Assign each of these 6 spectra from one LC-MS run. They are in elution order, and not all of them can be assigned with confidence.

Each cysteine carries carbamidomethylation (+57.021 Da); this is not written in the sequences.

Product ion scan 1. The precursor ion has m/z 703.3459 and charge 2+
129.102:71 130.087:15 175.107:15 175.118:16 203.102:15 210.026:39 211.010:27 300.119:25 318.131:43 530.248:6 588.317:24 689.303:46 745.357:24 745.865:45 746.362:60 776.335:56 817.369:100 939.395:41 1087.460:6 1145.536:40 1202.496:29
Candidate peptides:
* KMSAGIPLDDSDR selected as M+1 (0.85)
Theoretical neutral mass: 1403.6715 Da; Bonds covered: 3 of 12; Species: Pseudomonas putida; Measured neutral mass: 1404.677 Da (M+1 peak)
Matched peaks: 175.118 y1 | 588.317 b6 | 817.369 y7 | 1145.536 y11

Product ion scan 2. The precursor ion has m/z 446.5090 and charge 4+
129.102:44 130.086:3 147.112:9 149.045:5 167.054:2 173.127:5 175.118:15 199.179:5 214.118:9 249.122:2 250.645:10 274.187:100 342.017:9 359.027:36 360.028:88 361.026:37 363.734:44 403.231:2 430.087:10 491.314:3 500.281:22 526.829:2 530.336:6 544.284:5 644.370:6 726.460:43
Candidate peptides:
* TKEELEAAAIPVKVAGR selected as M+1 (0.80)
* TKEELAEAAIPVKVAGR selected as M+1 (0.10)
Measured neutral mass: 1782.007 Da (M+1 peak)
Matched peaks for the first candidate: 175.118 y1 | 214.118 internal AAA | 363.734 y7^2+ | 491.314 y10^2+ | 526.829 y11^2+ | 530.336 y5 | 726.460 y7

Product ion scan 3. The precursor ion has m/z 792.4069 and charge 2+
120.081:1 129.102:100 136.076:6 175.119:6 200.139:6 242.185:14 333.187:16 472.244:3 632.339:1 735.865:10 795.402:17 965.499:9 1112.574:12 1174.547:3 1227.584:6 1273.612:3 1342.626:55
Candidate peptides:
* LKN(deam)DFGIYALDTGR (0.99)
Theoretical neutral mass: 1582.7991 Da; Bonds covered: 9 of 13; Species: Pseudomonas putida; Measured neutral mass: 1582.799 Da
Matched peaks: 120.081 imm F | 136.076 imm Y | 175.119 y1 | 242.185 b2 | 333.187 y3 | 472.244 b4 | 632.339 y6 | 735.865 y13^2+ | 795.402 y7 | 965.499 y9 | 1112.574 y10 | 1227.584 y11 | 1342.626 y12

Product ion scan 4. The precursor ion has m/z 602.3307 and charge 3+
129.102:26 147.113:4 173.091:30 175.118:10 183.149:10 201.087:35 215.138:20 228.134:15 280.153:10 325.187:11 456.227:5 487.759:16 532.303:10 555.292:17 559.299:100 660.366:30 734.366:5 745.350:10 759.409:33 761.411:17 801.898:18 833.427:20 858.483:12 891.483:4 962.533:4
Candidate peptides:
* VQNFDKTIVSIPTWR selected as M+1 (0.45)
* VQNFDKTLVSIPTWR selected as M+1 (0.45)
Measured neutral mass: 1803.970 Da (M+1 peak)
Matched peaks for the first candidate: 175.118 y1 | 215.138 internal TI | 228.134 b2 | 280.153 y4^2+ | 559.299 y4 | 759.409 y6 | 858.483 y7

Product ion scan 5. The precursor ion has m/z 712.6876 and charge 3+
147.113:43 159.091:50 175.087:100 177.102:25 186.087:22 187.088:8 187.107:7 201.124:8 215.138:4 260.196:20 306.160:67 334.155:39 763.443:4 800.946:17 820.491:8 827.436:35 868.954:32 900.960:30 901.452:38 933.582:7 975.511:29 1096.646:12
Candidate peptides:
* FWM(ox)SFGEHYINVFTVLK selected as M+2 (0.90)
Theoretical neutral mass: 2133.0394 Da; Bonds covered: 7 of 16; Species: Pseudomonas putida; Measured neutral mass: 2135.041 Da (M+2 peak)
Matched peaks: 147.113 y1 | 159.091 imm W | 201.124 internal TV | 260.196 y2 | 306.160 a2 | 334.155 b2 | 820.491 y7 | 827.436 y14^2+ | 868.954 y15-CH4SO^2+ | 900.960 y15^2+ | 933.582 y8 | 1096.646 y9

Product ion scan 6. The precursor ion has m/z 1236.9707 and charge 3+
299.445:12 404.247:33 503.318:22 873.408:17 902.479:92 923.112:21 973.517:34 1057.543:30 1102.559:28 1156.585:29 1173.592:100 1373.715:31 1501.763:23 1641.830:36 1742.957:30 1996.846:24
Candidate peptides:
* M(ox)AALEGGVGALAVASGMAAITYAIQTVAEAGDNIVSVAK selected as M+2 (0.90)
Theoretical neutral mass: 3705.8957 Da; Bonds covered: 10 of 38; Species: Pseudomonas putida; Measured neutral mass: 3707.890 Da (M+2 peak)
Matched peaks: 404.247 y4 | 503.318 y5 | 873.408 b10 | 902.479 y9 | 973.517 y10 | 1102.559 y11 | 1156.585 b13 | 1173.592 y12 | 1373.715 y14 | 1501.763 y15

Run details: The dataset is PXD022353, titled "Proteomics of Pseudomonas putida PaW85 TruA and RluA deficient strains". Taxonomy: Pseudomonas putida KT2440. Sample details: strain: PaW85 (KT2440 isogenic); material: whole cells; genotype: truA deletion; medium: M9 glucose + casamino acids; time: mid-log phase. Enzyme: trypsin. Run on LTQ Orbitrap XL.